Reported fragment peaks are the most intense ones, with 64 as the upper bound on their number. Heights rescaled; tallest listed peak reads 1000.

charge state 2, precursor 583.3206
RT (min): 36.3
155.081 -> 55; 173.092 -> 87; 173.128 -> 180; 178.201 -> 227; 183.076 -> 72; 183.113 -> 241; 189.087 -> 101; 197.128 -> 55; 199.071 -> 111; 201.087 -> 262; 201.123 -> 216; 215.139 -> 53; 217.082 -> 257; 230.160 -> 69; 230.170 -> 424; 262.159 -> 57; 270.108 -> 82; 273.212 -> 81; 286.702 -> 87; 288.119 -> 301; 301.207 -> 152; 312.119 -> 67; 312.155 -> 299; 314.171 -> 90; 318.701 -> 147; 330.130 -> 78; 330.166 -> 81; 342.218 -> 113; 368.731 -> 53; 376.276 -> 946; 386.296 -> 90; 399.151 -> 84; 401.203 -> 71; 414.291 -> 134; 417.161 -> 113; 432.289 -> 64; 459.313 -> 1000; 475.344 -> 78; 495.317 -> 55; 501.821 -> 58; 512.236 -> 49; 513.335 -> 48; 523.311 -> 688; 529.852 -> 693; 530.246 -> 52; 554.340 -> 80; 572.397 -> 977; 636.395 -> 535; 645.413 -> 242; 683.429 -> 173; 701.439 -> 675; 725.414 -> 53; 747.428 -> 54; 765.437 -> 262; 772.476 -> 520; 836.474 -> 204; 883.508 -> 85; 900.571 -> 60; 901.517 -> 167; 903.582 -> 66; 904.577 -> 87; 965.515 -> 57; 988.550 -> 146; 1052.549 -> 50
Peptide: LSEAELM(+15.99)K(+229.16)
How sure: 99%
PTMs: oxidation on M7 and a TMT 6/10/11-plex tag on K8; Formula: C47[13C]4H89N10[15N]O17S; Precursor mass error: +0.3 ppm; Explained intensity: 67%; Backbone bonds with an ion: 7 of 7; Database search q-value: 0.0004; From protein: Optineurin (Optn, Q8K3K8); Protein positions: 323-330; Taxon: Mus musculus; Precursor neutral mass: 1164.627 Da; Stretches of unproven order: none
Assignments: 376.276 (y1) | 523.311 (y2) | 636.395 (y3) | 765.437 (y4) | 836.474 (y5) | 965.515 (y6) | 1052.549 (y7) | 201.123 (b2) | 330.166 (b3) | 401.203 (b4) | 530.246 (b5) | 459.313 (y2-64) | 572.397 (y3-64) | 701.439 (y4-64) | 747.428 (y4-18) | 772.476 (y5-64) | 901.517 (y6-64) | 988.550 (y7-64) | 183.113 (b2-18) | 312.155 (b3-18) | 512.236 (b5-18) | 173.128 (a2) | 270.108 (int. SEA-18) | 288.119 (int. SEA) | 312.119 (int. EAE-18) | 314.171 (int. AEL) | 330.130 (int. EAE) | 417.161 (int. SEAE) | 230.170 (intact tag)

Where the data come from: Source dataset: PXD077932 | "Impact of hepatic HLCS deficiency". Derived from Mus musculus. Sample details: run type: fraction series; material: liver; genotype: Hlcs floxed; time: 24 h fasted; tmt mix: eGFP-injected control and iCre-injected Hlcs liver knockout; fraction: 8. Digestion: trypsin. Run on Orbitrap Fusion Lumos, fragmented with HCD.